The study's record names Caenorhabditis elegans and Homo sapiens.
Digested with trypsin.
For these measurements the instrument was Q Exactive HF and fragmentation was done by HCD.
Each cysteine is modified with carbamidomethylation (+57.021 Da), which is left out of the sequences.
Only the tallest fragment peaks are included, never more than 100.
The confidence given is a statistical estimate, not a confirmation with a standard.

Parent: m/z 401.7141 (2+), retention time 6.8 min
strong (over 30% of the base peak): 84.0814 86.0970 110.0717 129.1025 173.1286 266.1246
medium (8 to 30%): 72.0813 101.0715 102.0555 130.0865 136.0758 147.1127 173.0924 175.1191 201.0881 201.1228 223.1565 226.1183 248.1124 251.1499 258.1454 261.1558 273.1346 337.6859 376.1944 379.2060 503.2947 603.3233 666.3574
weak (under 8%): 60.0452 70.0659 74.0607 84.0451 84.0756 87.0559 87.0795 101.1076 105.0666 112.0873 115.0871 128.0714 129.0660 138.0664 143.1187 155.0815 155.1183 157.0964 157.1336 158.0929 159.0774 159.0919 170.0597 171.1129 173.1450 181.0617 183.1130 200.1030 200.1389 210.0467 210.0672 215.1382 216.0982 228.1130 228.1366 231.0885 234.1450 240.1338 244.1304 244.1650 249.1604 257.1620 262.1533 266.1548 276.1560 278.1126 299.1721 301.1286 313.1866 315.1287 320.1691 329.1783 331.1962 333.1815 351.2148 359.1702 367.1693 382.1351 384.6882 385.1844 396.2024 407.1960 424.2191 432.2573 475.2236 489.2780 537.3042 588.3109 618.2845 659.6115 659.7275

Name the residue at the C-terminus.
Lysine, i.e. K.

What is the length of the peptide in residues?
Residues: 7.

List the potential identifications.
GAHIYNK
Probability correct: 0.95

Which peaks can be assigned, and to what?
110.0717 immonium H, 129.1025 y1-H2O, 84.0814 immonium K-NH3, 86.0970 immonium L/I, 266.1246 b3, 147.1127 y1, 130.0865 y1-NH3, 136.0758 immonium Y, 337.6859 y5++, 248.1124 b3-H2O, 101.0715 a2, 379.2060 b4, 261.1558 y2, 87.0559 immonium N, 424.2191 y3, 129.0660 b2, 537.3042 y4, 244.1304 y2-NH3, 351.2148 a4, 407.1960 y3-NH3, 101.1076 immonium K